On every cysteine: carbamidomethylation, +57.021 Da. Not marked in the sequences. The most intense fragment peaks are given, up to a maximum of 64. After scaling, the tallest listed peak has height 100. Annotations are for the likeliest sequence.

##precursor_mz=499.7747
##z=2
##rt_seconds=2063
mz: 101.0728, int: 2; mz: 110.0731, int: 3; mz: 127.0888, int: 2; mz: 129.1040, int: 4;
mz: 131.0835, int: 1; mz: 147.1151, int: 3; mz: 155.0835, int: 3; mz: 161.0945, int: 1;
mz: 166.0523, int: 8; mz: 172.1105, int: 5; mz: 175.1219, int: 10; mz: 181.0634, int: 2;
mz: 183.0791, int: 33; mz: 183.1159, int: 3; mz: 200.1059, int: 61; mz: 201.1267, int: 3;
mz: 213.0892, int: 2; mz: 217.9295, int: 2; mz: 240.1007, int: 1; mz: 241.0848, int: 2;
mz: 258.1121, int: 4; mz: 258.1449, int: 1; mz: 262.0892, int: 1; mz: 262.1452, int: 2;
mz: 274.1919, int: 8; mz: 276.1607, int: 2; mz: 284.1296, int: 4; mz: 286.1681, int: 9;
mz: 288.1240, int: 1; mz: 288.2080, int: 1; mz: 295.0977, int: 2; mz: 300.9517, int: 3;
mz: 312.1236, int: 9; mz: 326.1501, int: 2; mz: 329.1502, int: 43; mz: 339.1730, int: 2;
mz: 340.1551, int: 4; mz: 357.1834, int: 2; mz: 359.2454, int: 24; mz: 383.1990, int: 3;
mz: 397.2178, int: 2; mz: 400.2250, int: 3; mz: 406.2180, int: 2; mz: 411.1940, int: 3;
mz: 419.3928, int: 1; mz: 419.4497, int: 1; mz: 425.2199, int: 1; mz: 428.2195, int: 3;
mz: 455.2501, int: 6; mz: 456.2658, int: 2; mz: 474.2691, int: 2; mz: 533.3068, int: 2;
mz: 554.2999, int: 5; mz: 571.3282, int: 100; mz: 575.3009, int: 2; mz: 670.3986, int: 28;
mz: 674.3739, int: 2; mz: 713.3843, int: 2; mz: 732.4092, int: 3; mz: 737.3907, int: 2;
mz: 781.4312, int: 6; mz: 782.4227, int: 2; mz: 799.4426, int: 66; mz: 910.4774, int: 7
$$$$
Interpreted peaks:
- 101.0728: immonium Q
- 172.1105: a2
- 175.1219: y1
- 183.0791: b2-NH3
- 200.1059: b2
- 213.0892: int. PD
- 240.1007: int. QE-H2O
- 258.1121: int. QE
- 284.1296: int. PDA
- 286.1681: y5(2+)
- 288.2080: y2
- 312.1236: b3-NH3
- 329.1502: b3
- 339.1730: int. QEV-H2O
- 357.1834: int. QEV
- 359.2454: y3
- 383.1990: int. VPDA
- 400.2250: y7(2+)
- 411.1940: b4-NH3
- 428.2195: b4
- 455.2501: y8-H2O(2+)
- 456.2658: y4-H2O
- 474.2691: y4
- 554.2999: y5-NH3
- 571.3282: y5
- 670.3986: y6
- 781.4312: y7-H2O
- 782.4227: y7-NH3
- 799.4426: y7
- 910.4774: y8-NH3
Putative IDs:
1. AQEVPDAIR | 99%
Chemical formula: C42H71N13O15 | Calculated mass: 997.5193 Da | Precursor mass error: +15.6 ppm | Explained intensity: 84% | Bond coverage: 7 of 8 | From protein: Small ribosomal subunit protein uS5 (rpsE, A0A1D2L5F4) | Precursor neutral mass: 997.535 Da
Probably mixed in: TSHVWDVR, charge 2, m/z 500.26; its peaks: y2 274.1919, b3 326.1501, b4 425.2199, y4 575.3009, y5 674.3739

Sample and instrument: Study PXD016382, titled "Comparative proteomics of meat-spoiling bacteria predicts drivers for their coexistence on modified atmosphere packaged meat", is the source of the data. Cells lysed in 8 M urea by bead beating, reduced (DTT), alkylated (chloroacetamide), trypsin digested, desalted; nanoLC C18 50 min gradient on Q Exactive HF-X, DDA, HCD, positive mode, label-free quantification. Proteolysis was carried out with trypsin. Spectra were recorded on Q Exactive HF-X using HCD fragmentation.